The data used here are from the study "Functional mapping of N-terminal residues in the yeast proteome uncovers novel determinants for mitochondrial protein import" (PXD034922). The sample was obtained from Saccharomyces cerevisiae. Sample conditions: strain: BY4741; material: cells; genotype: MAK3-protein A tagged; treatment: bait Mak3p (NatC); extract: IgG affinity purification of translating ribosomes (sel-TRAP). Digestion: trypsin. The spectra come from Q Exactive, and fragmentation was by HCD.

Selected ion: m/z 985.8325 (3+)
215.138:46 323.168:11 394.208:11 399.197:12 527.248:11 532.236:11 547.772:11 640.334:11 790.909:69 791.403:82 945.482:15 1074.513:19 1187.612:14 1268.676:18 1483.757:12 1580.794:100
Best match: EIGYSPAINDTTLPPQAIEYAALQHDK
Conf.: 0.90
Runners-up: none found
Molecular formula: C132H203N33O44; Theoretical neutral mass: 2954.4662 Da; Organism: Saccharomyces cerevisiae; Precursor neutral mass: 2954.476 Da; Order not fixed by the main ion series: E1-N9, D10-L13, P15-A17, E19-A22, H25-K27
Fragment assignments: a2 215.14, int(PPQ) 323.17, int(PPQA) 394.21, y3 399.20, y4 527.25, b5-H2O 532.24, y5 640.33, y14++ 790.91, y14++ M+1 791.40, b9 945.48, y9 1074.51, y10 1187.61, y13 1483.76, y14 1580.79